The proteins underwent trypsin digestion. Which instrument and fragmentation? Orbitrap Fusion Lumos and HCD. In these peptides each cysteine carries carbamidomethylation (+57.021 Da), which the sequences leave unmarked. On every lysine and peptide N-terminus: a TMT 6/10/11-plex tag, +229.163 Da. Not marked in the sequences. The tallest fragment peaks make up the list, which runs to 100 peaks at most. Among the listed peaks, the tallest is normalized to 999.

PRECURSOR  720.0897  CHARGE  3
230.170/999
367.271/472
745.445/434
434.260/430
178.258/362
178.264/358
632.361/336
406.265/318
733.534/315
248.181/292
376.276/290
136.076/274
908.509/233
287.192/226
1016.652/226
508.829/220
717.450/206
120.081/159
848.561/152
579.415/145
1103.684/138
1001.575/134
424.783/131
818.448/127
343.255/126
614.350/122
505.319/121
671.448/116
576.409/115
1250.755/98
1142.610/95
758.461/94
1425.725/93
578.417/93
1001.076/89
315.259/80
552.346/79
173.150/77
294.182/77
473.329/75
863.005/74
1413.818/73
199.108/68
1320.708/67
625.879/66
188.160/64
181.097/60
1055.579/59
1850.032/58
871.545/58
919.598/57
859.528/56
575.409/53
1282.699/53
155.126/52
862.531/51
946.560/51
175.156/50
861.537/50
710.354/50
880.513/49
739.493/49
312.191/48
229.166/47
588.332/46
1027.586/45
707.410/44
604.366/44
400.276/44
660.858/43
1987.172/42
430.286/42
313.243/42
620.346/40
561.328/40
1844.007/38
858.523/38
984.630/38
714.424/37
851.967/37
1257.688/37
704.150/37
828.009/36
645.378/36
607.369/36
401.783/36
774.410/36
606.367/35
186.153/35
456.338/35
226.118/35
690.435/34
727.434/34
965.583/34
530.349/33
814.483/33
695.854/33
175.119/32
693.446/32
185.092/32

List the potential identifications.
GFPTIYFSPAN[+0.9840]KK
How sure: very high

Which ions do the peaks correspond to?
y1 376.276 | y2 733.534 | y2^2 367.271 | y3 848.561 | y3^2 424.783 | y4 919.598 | y5 1016.652 | y5^2 508.829 | y6 1103.684 | y6^2 552.346 | y7 1250.755 | y7^2 625.879 | y8 1413.818 | y8^2 707.410 | y10^2 814.483 | y11^2 863.005 | b1 287.192 | b2 434.260 | b4 632.361 | b5 745.445 | b6 908.509 | b7 1055.579 | b8 1142.610 | b11 1425.725 | b4-H2O 614.350 | b5-H2O 727.434 | a2 406.265 | a4 604.366 | a5 717.450 | a6 880.513 | a7 1027.586 | internal PT-H2O 181.097 | internal SP 185.092 | internal PT 199.108 | internal PTI-H2O 294.182 | internal PTI 312.191 | imm. F 120.081 | imm. Y 136.076 | intact tag 230.170